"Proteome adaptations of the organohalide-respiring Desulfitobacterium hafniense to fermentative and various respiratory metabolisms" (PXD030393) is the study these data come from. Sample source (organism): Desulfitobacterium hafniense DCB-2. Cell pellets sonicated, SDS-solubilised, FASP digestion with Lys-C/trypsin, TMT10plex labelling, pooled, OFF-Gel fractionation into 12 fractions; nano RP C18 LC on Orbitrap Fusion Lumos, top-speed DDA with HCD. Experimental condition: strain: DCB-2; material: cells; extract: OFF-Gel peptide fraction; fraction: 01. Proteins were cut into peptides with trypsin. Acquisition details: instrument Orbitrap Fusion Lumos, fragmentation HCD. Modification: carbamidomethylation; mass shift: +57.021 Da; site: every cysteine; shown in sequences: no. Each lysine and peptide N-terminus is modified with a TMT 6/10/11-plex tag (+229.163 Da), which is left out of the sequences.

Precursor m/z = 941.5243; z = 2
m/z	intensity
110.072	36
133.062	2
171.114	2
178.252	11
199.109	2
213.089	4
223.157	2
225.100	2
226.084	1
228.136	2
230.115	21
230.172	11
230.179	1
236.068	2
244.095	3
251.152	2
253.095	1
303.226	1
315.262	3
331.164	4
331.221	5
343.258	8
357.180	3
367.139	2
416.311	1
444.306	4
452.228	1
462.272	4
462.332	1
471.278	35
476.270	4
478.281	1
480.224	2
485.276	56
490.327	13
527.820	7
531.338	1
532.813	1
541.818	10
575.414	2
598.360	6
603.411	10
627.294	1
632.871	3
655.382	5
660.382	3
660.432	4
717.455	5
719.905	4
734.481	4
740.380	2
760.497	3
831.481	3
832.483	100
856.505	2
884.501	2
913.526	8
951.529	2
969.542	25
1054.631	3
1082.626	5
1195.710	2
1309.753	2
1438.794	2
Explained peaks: y1 = 133.062, y2 = 230.115, y3 = 331.164, b1 = 343.258, b2 = 490.327, b3 = 603.411, b4 = 660.432, b5 = 717.455, b6 = 832.483, b7 = 969.542, b7²⁺ = 485.276, b8 = 1082.626, b8²⁺ = 541.818, b9 = 1195.710, b9²⁺ = 598.360, b10 = 1309.753, b10²⁺ = 655.382, b11 = 1438.794, b11²⁺ = 719.905, y2-NH3 = 213.089, b7-H2O = 951.529, b7-H2O²⁺ = 476.270, b8-H2O²⁺ = 532.813, a1 = 315.262, a2 = 462.332, a3 = 575.414, a8 = 1054.631, internal LG = 171.114, internal TP = 199.109, internal HI-CO = 223.157, internal DH-CO = 225.100, internal NE-H2O = 226.084, internal LN = 228.136, internal NE = 244.095, internal HI = 251.152, internal DH = 253.095, internal LNE = 357.180, internal GGDH = 367.139, internal HILN = 478.281, imm. H = 110.072, cleaved tag = 230.172
Assignment: LFLGGDHILNEITPN
Conf.: very strong, 99%
Mass error: +7.5 ppm
Backbone bonds with an ion: 14 of 14
Protein match: Beta-lactamase domain protein (Dhaf_1013, B8FYI6)
Protein positions: 180-194
Peptide ends: one end was not made by the enzyme